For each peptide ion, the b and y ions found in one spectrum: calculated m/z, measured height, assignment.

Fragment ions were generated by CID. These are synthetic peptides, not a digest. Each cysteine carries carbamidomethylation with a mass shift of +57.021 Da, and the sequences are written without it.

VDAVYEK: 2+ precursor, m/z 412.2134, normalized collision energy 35
147.113 (14.9) (y1)
215.103 (6.3) (b2)
276.155 (5.0) (y2)
286.140 (3.0) (b3)
305.166 (100.0) (y5 2+)
385.208 (5.0) (b4)
439.219 (3.6) (y3)
538.287 (2.0) (y4)
548.271 (3.7) (b5)
609.324 (16.9) (y5)
677.314 (3.5) (b6)
724.351 (5.5) (y6)

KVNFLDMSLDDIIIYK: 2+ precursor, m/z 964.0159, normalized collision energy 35
310.176 (21.2) (y2)
342.214 (3.5) (b3)
423.260 (24.8) (y3)
468.236 (1.3) (b8 2+)
489.282 (7.5) (b4)
524.778 (1.1) (b9 2+)
536.344 (18.1) (y4)
540.303 (1.6) (y9 2+)
582.292 (2.0) (b10 2+)
602.366 (25.2) (b5)
639.805 (11.3) (b11 2+)
649.428 (36.2) (y5)
663.336 (2.1) (y11 2+)
696.347 (14.5) (b12 2+)
717.393 (60.8) (b6)
752.889 (13.0) (b13 2+)
764.455 (34.7) (y6)
793.413 (2.1) (y13 2+)
809.431 (5.6) (b14 2+)
848.433 (29.0) (b7)
850.434 (5.0) (y14 2+)
879.482 (30.2) (y7)
890.963 (7.6) (b15 2+)
899.968 (11.7) (y15 2+)
935.466 (27.7) (b8)
992.566 (25.9) (y8)
1048.550 (13.7) (b9)
1079.598 (65.4) (y9)
1163.577 (34.6) (b10)
1210.639 (100.0) (y10)
1278.604 (48.6) (b11)
1325.666 (94.9) (y11)
1391.688 (38.6) (b12)
1438.750 (42.3) (y12)
1504.772 (51.7) (b13)
1585.818 (18.0) (y13)
1617.856 (46.8) (b14)
1699.861 (23.5) (y14)
1780.919 (9.1) (b15)
1798.930 (7.8) (y15)

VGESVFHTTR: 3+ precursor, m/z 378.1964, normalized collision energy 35
157.097 (5.2) (b2)
175.119 (0.6) (y1)
257.640 (1.8) (y4 2+)
276.167 (0.3) (y2)
286.140 (1.6) (b3)
331.174 (2.9) (y5 2+)
424.225 (11.9) (y7 2+)
429.211 (0.1) (b8 2+)
472.240 (0.5) (b5)
479.735 (11.4) (b9 2+)
488.746 (21.3) (y8 2+)
514.273 (1.3) (y4)
517.257 (100.0) (y9 2+)
619.309 (0.1) (b6)
661.342 (1.2) (y5)
760.410 (0.2) (y6)
847.442 (0.1) (y7)

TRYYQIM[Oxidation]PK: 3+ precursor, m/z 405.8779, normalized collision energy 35
147.113 (0.9) (y1)
196.104 (0.4) (y3 2+)
211.113 (0.9) (b3 2+)
244.166 (12.1) (y2)
252.646 (7.1) (y4 2+)
258.156 (9.4) (b2)
292.645 (6.4) (b4 2+)
316.675 (9.9) (y5 2+)
356.674 (99.5) (b5 2+)
391.201 (31.3) (y3)
398.207 (4.0) (y6 2+)
413.216 (2.3) (b6 2+)
421.219 (11.5) (b3)
479.739 (4.9) (y7 2+)
486.734 (13.7) (b7 2+)
504.285 (100.0) (y4)
535.260 (0.7) (b8 2+)
557.789 (2.2) (y8 2+)
584.283 (17.7) (b4)
632.344 (19.9) (y5)
712.341 (11.2) (b5)
795.407 (0.3) (y6)
825.425 (0.6) (b6)
972.461 (0.1) (b7)

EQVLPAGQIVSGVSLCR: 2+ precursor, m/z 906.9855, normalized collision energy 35
258.108 (0.6) (b2)
335.150 (4.6) (y2)
357.177 (7.6) (b3)
439.232 (0.6) (y8 2+)
448.234 (4.3) (y3)
470.261 (8.7) (b4)
495.774 (0.1) (y9 2+)
535.266 (31.8) (y4)
559.803 (0.1) (y10 2+)
567.314 (1.3) (b5)
588.314 (0.2) (y11 2+)
623.832 (0.2) (y12 2+)
634.334 (2.2) (y5)
638.351 (2.5) (b6)
672.359 (35.0) (y13 2+)
691.356 (12.8) (y6)
695.372 (1.8) (b7)
728.901 (20.4) (y14 2+)
778.388 (32.8) (y7)
778.435 (32.8) (y15 2+)
823.431 (3.8) (b8)
842.464 (1.7) (y16 2+)
877.456 (17.4) (y8)
936.515 (6.5) (b9)
990.540 (8.6) (y9)
1035.583 (11.8) (b10)
1118.599 (4.1) (y10)
1122.615 (4.7) (b11)
1175.620 (12.0) (y11)
1179.637 (0.9) (b12)
1246.657 (2.2) (y12)
1278.705 (18.3) (b13)
1343.710 (100.0) (y13)
1365.737 (1.3) (b14)
1456.794 (8.2) (y14)
1478.821 (1.4) (b15)
1555.862 (1.8) (y15)
1638.852 (1.9) (b16)

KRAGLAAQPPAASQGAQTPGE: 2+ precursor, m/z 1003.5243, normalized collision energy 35
285.203 (0.2) (b2)
302.135 (3.0) (y3)
356.240 (0.5) (b3)
403.182 (2.9) (y4)
413.262 (0.3) (b4)
526.346 (1.7) (b5)
531.241 (0.9) (y5)
531.314 (0.9) (b11 2+)
597.383 (3.7) (b6)
602.278 (0.3) (y6)
610.349 (0.6) (b13 2+)
659.299 (1.0) (y7)
668.420 (10.7) (b7)
674.378 (1.4) (b14 2+)
702.889 (1.7) (b15 2+)
738.408 (5.6) (b16 2+)
787.358 (1.4) (y8)
796.479 (84.1) (b8)
802.437 (11.5) (b17 2+)
852.961 (100.0) (b18 2+)
874.390 (3.9) (y9)
893.532 (6.5) (b9)
901.487 (3.4) (b19 2+)
929.998 (9.2) (b20 2+)
939.477 (4.0) (y20 2+)
945.427 (1.4) (y10)
990.584 (1.0) (b10)
1016.464 (0.5) (y11)
1061.621 (7.0) (b11)
1113.517 (2.5) (y12)
1132.659 (10.7) (b12)
1210.570 (62.0) (y13)
1219.691 (2.7) (b13)
1338.628 (1.8) (y14)
1347.749 (7.1) (b14)
1404.771 (2.4) (b15)
1409.666 (1.1) (y15)
1475.808 (6.3) (b16)
1480.703 (1.0) (y16)
1593.787 (0.1) (y17)
1603.866 (4.8) (b17)
1650.808 (0.4) (y18)
1704.914 (2.6) (b18)
1721.845 (0.6) (y19)
1877.946 (0.2) (y20)

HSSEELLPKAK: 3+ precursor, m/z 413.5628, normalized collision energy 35
147.113 (1.1) (y1)
218.150 (1.7) (y2)
221.090 (0.2) (b4 2+)
222.152 (11.3) (y4 2+)
225.098 (1.8) (b2)
278.694 (6.6) (y5 2+)
285.611 (2.9) (b5 2+)
312.130 (0.9) (b3)
335.237 (7.9) (y6 2+)
342.153 (8.1) (b6 2+)
346.245 (2.4) (y3)
398.695 (6.9) (b7 2+)
399.758 (7.4) (y7 2+)
441.173 (4.3) (b4)
443.298 (100.0) (y4)
447.222 (0.2) (b8 2+)
464.279 (0.5) (y8 2+)
507.795 (3.7) (y9 2+)
511.269 (1.3) (b9 2+)
546.788 (4.0) (b10 2+)
551.311 (7.9) (y10 2+)
556.382 (17.0) (y5)
570.215 (29.2) (b5)
669.466 (2.6) (y6)
683.299 (52.1) (b6)
796.384 (4.6) (b7)
798.508 (0.7) (y7)
893.436 (0.1) (b8)
927.551 (0.1) (y8)
1021.531 (0.1) (b9)

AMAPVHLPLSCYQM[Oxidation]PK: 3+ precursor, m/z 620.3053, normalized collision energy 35
203.085 (5.3) (b2)
244.166 (0.9) (y2)
260.133 (0.1) (y4 2+)
274.122 (3.6) (b3)
304.155 (0.2) (b6 2+)
341.665 (0.5) (y5 2+)
360.697 (0.1) (b7 2+)
371.175 (0.3) (b4)
391.201 (2.4) (y3)
409.223 (0.5) (b8 2+)
421.680 (3.1) (y6 2+)
465.196 (7.7) (y7 2+)
470.243 (0.6) (b5)
509.281 (1.8) (b10 2+)
519.260 (5.1) (y4)
570.265 (3.3) (y9 2+)
589.296 (3.7) (b11 2+)
607.302 (0.9) (b6)
670.828 (3.3) (b12 2+)
682.323 (6.7) (y5)
695.336 (1.3) (y11 2+)
720.386 (1.9) (b7)
734.857 (2.6) (b13 2+)
744.871 (0.8) (y12 2+)
793.397 (59.5) (y13 2+)
808.375 (3.9) (b14 2+)
817.439 (0.3) (b8)
828.915 (100.0) (y14 2+)
842.354 (3.8) (y6)
856.901 (0.2) (b15 2+)
894.436 (1.5) (y15 2+)
929.386 (3.6) (y7)
930.523 (3.9) (b9)
1017.555 (0.9) (b10)
1042.470 (0.3) (y8)
1139.522 (1.0) (y9)
1177.586 (0.3) (b11)
1252.606 (0.2) (y10)
1340.649 (0.1) (b12)

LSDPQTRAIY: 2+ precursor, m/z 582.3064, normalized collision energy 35
182.081 (5.2) (y1)
201.123 (1.3) (b2)
295.165 (4.0) (y2)
312.179 (0.1) (y5 2+)
316.150 (3.4) (b3)
366.202 (0.4) (y3)
376.208 (0.1) (y6 2+)
399.709 (0.8) (b7 2+)
413.203 (0.5) (b4)
424.735 (13.4) (y7 2+)
435.227 (20.3) (b8 2+)
491.769 (100.0) (b9 2+)
522.303 (2.5) (y4)
525.764 (1.1) (y9 2+)
541.262 (1.3) (b5)
623.351 (2.5) (y5)
642.309 (1.4) (b6)
751.410 (0.9) (y6)
798.410 (3.6) (b7)
848.462 (12.9) (y7)
869.448 (18.0) (b8)
963.489 (5.5) (y8)
982.532 (19.5) (b9)
1050.521 (0.9) (y9)

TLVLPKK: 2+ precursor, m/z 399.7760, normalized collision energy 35
147.113 (1.4) (y1)
215.139 (33.3) (b2)
243.176 (0.1) (y4 2+)
275.208 (0.5) (y2)
292.710 (2.0) (y5 2+)
314.207 (11.0) (b3)
326.723 (0.2) (b6 2+)
349.252 (3.2) (y6 2+)
372.261 (13.1) (y3)
427.292 (2.3) (b4)
485.345 (24.4) (y4)
524.344 (0.1) (b5)
584.413 (100.0) (y5)
652.439 (1.0) (b6)
697.497 (1.1) (y6)

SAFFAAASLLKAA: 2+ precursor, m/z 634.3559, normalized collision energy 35
289.187 (6.2) (y3)
301.697 (0.1) (y6 2+)
306.145 (1.4) (b3)
337.216 (0.1) (y7 2+)
402.271 (2.8) (y4)
408.253 (0.3) (y9 2+)
453.213 (2.1) (b4)
481.787 (0.2) (y10 2+)
515.355 (2.0) (y5)
524.250 (5.6) (b5)
554.313 (42.0) (b11 2+)
589.832 (100.0) (b12 2+)
595.287 (9.3) (b6)
602.387 (8.3) (y6)
666.325 (13.5) (b7)
673.424 (2.1) (y7)
744.461 (2.5) (y8)
753.357 (2.8) (b8)
815.499 (2.6) (y9)
866.441 (4.0) (b9)
962.567 (2.9) (y10)
979.525 (29.8) (b10)
1107.620 (21.8) (b11)
1109.635 (1.2) (y11)
1178.657 (1.9) (b12)
1180.672 (0.1) (y12)

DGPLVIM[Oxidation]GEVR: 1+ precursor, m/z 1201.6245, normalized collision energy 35
383.193 (0.1) (b4)
460.251 (0.9) (y4)
482.261 (0.4) (b5)
595.345 (0.5) (b6)
607.287 (0.3) (y5)
720.371 (0.2) (y6)
742.380 (0.8) (b7)
799.402 (0.1) (b8)
819.439 (0.3) (y7)
928.444 (1.0) (b9)
932.523 (0.2) (y8)
1027.513 (1.8) (b10)
1029.576 (0.7) (y9)
1086.598 (100.0) (y10)